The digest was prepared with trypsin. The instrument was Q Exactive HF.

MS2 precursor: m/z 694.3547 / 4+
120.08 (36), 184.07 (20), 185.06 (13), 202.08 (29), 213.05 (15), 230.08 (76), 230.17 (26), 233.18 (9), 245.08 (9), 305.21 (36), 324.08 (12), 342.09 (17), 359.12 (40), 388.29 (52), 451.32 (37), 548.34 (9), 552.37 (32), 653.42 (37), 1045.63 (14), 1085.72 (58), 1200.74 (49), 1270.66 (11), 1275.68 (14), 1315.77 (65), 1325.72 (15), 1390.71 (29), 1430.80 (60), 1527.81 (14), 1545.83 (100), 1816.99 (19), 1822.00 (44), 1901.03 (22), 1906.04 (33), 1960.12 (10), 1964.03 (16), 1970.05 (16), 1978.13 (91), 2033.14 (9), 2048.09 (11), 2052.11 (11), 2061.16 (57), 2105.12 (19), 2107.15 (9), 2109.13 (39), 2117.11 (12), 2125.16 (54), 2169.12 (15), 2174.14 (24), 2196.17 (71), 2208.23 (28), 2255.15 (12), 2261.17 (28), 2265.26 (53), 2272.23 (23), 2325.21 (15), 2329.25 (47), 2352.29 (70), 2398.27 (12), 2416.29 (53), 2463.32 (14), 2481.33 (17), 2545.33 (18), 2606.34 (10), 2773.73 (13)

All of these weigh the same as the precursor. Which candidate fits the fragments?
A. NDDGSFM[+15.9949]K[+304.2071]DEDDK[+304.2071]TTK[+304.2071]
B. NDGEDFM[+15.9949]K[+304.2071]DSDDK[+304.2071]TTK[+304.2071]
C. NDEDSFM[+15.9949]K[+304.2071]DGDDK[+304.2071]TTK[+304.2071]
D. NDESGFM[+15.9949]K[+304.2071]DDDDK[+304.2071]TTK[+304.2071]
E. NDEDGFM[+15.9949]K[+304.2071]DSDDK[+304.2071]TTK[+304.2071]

Selected: D, NDESGFM[+15.9949]K[+304.2071]DDDDK[+304.2071]TTK[+304.2071].

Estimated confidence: 0.99
Assignments: F immonium 120.08, a2 202.08, b2-NH3 213.05, b2 230.08, internal DE 245.08, intact tag 305.21, b3-NH3 342.09, b3 359.12, y1 451.32, internal K[+304.2071]D 548.34, y2 552.37, y3 653.42, y4 1085.72, y5 1200.74, y6 1315.77, y7 1430.80, y8-H2O 1527.81, y8 1545.83, y9-H2O 1960.12, y9 1978.13, y10-CH4SO 2061.16, y10-H2O 2107.15, y10 2125.16, y11-CH4SO 2208.23, y12-CH4SO 2265.26, y11 2272.23, y12 2329.25, y13-CH4SO 2352.29, y13-H2O 2398.27, y13 2416.29, y14-CH4SO 2481.33, y14 2545.33